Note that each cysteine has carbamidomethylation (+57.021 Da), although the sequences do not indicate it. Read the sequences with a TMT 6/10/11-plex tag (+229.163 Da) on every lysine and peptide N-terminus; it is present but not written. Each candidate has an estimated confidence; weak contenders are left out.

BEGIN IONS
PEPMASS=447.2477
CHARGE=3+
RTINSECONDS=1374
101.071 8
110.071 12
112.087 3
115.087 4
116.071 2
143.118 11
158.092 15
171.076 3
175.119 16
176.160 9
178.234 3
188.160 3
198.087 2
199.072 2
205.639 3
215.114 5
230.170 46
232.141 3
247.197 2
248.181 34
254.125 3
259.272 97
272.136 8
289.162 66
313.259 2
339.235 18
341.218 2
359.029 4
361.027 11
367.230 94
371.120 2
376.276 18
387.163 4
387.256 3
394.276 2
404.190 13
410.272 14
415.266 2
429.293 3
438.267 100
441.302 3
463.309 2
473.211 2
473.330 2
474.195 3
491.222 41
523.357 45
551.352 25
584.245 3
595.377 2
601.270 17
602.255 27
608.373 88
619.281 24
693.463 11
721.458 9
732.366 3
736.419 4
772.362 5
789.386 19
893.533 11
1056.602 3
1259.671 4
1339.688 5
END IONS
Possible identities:
* HAIGLQSDGGR	secure
Modifications: only the fixed ones; Chemical formula: C53[13C]4H95N18[15N]O18; Precursor error: +0.4 ppm; Matched intensity: 73%; Cleavages seen: 10 of 10; From protein: PTS system glucose-specific EIICBA component (ptsG, P20166); Location: 605-615; Observed mass: 1338.721 Da; Stretches of unproven order: none
Annotated peaks: 101.07 is Imm-Q, 110.07 is Imm-H, 112.09 is Imm-R-NH3, 158.09 is y1-NH3, 175.12 is y1, 215.11 is y2-NH3, 230.17 is whole tag, 232.14 is y2, 272.14 is y3-NH3, 289.16 is y3, 339.24 is a1, 367.23 is b1, 387.16 is y4-NH3, 404.19 is y4, 410.27 is a2, 438.27 is b2, 473.21 is y5-H2O, 474.20 is y5-NH3, 491.22 is y5, 523.36 is a3, 551.35 is b3, 601.27 is y6-H2O, 602.26 is y6-NH3, 608.37 is b4, 619.28 is y6, 693.46 is a5, 721.46 is b5, 732.37 is y7, 772.36 is y8-NH3, 789.39 is y8

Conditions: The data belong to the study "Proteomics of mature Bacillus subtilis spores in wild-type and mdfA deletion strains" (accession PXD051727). The biological source of the sample is Bacillus subtilis PY79. Conditions of this sample: strain: PY79; material: mature spores; extract: high pH reversed-phase peptide fraction; fraction: 6. Proteins were cut into peptides with trypsin. The peptides were measured on Orbitrap Fusion.